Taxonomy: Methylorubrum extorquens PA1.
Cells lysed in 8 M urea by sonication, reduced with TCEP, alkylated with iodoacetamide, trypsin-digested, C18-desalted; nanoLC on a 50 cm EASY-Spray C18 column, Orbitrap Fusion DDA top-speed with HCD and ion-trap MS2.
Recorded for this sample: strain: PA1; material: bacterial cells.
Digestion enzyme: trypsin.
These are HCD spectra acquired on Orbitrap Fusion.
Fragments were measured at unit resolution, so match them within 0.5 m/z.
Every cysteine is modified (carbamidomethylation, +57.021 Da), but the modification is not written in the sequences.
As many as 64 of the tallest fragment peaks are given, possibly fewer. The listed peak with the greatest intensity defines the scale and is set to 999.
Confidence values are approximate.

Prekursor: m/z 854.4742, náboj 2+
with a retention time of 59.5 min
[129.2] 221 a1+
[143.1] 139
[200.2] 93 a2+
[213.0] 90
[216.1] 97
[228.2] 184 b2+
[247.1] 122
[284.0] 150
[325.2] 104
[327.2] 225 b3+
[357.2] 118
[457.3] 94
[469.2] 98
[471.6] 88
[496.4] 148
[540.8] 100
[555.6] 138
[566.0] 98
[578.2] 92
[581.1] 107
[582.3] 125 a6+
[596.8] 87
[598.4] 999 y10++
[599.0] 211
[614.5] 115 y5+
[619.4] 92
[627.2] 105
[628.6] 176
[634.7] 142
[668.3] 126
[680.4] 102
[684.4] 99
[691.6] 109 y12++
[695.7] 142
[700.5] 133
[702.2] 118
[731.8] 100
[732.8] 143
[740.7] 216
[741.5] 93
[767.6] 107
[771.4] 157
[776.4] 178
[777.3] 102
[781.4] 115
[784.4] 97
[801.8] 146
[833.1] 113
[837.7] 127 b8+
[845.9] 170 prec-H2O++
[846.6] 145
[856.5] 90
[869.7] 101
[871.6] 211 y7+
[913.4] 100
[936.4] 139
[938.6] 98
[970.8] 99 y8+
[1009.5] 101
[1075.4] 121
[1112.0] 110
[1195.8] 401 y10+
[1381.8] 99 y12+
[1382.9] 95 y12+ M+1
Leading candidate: [+43.0058]-IAVADPKVEQPTLQR
Match confidence: moderate, 75%
Close rivals: another sequence or form (very low, 25%)
Neutral mass: 1706.934 Da